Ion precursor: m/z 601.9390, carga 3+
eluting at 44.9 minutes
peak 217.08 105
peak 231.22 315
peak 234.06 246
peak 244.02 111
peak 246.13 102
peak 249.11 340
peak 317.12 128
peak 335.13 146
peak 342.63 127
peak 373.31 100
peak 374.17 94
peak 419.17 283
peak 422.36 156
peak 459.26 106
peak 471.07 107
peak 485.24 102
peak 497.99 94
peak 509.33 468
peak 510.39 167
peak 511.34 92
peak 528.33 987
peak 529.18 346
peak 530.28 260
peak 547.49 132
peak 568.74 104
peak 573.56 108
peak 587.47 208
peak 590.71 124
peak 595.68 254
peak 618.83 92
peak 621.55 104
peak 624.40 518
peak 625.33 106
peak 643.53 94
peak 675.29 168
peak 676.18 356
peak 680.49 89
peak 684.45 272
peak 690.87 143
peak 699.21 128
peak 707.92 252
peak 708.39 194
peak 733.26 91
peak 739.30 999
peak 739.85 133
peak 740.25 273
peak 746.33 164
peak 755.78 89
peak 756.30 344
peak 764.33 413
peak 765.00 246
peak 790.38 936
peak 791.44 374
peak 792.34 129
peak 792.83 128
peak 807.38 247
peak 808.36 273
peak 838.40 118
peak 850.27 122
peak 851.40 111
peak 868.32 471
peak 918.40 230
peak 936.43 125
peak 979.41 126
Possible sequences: {"EFLRFDQEDDSSTSK": "99%"}
Elemental formula: C76H114N20O31; Monoisotopic mass: 1802.7959 Da; Error: -0.4 ppm; Cleavages seen: 10 of 14; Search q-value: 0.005; Order not shown by the fragments: E1-F2, R4-D6, S14-K15
Peak labels:
234.06	y2 +SK
335.13	y3 +T
422.36	y4 +S
509.33	y5 +S
624.40	y6 +D
739.30	y7 +D
868.32	y8 +E
707.92	y12^2
764.33	y13^2 +L
808.36	b6
936.43	b7 +Q
590.71	b9^2 +ED
217.08	y2-NH3
317.12	y3-H2O
979.41	y9-NH3
790.38	b6-H2O
918.40	b7-H2O
249.11	a2
510.39	y5+i
625.33	y6+i
791.44	b6-H2O+i

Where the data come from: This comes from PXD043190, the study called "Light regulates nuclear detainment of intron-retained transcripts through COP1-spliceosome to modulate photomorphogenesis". organism=Arabidopsis thaliana. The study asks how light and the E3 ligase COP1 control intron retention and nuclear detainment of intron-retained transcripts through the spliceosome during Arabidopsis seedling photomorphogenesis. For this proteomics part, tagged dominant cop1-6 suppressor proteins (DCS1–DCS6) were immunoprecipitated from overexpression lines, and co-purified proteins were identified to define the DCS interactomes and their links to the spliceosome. Sample conditions: genotype: DCS6 overexpression (YFP tag); treatment: immunoprecipitation bait DCS6 (YFP tag). Digestion enzyme: trypsin. MS2 spectra: HCD, acquired on Orbitrap Fusion. The fragment scans are low resolution (about ±0.5 m/z).